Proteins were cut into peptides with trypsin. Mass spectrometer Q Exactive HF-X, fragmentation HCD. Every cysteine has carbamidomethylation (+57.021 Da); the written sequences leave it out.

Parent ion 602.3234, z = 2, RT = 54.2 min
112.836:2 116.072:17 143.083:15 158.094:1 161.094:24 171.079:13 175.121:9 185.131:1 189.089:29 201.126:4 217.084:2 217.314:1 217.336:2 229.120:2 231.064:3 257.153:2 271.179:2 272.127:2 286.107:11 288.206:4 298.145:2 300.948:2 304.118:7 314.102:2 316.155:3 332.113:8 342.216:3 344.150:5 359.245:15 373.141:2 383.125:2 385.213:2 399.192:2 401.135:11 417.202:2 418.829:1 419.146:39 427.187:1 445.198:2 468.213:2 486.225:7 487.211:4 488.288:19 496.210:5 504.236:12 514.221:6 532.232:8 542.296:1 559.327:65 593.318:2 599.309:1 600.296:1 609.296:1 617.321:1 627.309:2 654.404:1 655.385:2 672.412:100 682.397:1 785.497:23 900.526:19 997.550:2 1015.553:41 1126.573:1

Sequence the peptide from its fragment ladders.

For precursor m/z 602.3234 and charge 2+: neutral mass 1202.632 Da.

With water plus a proton (19.018) as the starting point, the y ladder from the C-terminus reads:
y1 175.121: +156.103 = R
y2 288.206: +113.085 = L/I
y3 359.245: +71.039 = A
y4 488.288: +129.043 = E
y5 559.327: +71.039 = A
y6 672.412: +113.085 = L/I
y7 785.497: +113.085 = L/I
y8 900.526: +115.029 = D
y9 1015.553: +115.027 = D
From the end of the y ladder to the whole peptide (MH+): 188.09 = tentatively S + T, order unknown

Stepping through the b ions from the N-terminus, beginning from a proton (1.007):
b2 189.089: +188.082 = tentatively G + M, or S + T, order unknown
b3 304.118: +115.029 = D
b4 419.146: +115.028 = D
b5 532.232: +113.086 = L/I

Together the steps give (188.082 Da)DDLLAEALR, with each open stretch written as its mass. L = Leu or Ile.

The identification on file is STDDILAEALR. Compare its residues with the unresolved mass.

188.082 Da is ST, whose residues add up to 188.080.
Total: 1202.614 Da calculated, 1202.632 Da from the precursor.

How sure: 0.99
Assigned peaks: y1-17 = 158.094 | a2 = 161.094 | b2-18 = 171.079 | y1 = 175.121 | int LA = 185.131 | b2 = 189.089 | int DI-28 = 201.126 | int TD = 217.084 | int DI = 229.120 | int DD = 231.064 | y2-17 = 271.179 | int AEA = 272.127 | b3-18 = 286.107 | y2 = 288.206 | b3 = 304.118 | int TDD-18 = 314.102 | int TDD = 332.113 | y3-17 = 342.216 | int DDI = 344.150 | y3 = 359.245 | int LAEA = 385.213 | b4-18 = 401.135 | b4 = 419.146 | int TDDI = 445.198 | y4 = 488.288 | a5 = 504.236 | b5-18 = 514.221 | b5 = 532.232 | y5-17 = 542.296 | y5 = 559.327 | prec-18^2 = 593.318 | b6-18 = 627.309 | y6-18 = 654.404 | y6-17 = 655.385 | y6 = 672.412 | y7 = 785.497 | y8 = 900.526 | y9-18 = 997.550 | y9 = 1015.553